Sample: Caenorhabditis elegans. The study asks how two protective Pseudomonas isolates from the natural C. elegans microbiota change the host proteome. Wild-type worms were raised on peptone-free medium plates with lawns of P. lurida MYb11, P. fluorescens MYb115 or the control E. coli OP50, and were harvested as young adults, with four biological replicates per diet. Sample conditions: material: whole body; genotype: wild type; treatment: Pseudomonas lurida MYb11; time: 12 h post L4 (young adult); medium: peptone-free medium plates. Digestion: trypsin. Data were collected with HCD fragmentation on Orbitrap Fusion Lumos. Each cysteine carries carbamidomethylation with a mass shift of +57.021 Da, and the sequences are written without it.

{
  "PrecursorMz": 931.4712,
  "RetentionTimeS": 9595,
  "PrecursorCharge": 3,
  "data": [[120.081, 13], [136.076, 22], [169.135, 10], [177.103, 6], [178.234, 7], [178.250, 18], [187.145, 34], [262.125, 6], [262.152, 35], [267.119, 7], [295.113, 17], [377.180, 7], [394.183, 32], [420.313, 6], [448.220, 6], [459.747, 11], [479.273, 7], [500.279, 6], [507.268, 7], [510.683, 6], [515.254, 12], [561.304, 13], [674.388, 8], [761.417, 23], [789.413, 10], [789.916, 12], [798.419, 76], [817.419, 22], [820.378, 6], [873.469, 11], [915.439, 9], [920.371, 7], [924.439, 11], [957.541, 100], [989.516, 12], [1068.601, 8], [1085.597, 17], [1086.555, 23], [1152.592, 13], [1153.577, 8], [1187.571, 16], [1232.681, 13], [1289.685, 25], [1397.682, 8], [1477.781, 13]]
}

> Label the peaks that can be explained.
120.081 -> imm F, 136.076 -> imm Y, 262.152 -> y2, 267.119 -> a2, 295.113 -> b2, 377.180 -> y3, 394.183 -> b3, 448.220 -> y4, 479.273 -> y9²⁺, 507.268 -> b4, 561.304 -> y5, 674.388 -> y6, 761.417 -> y7, 957.541 -> y9, 989.516 -> b10, 1085.597 -> y10, 1152.592 -> b11, 1232.681 -> y11, 1289.685 -> y12, 1477.781 -> y14

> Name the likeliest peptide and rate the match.
M[+15.9949]FVITGPVGAYYSTGFQPVSLLADSR - 99%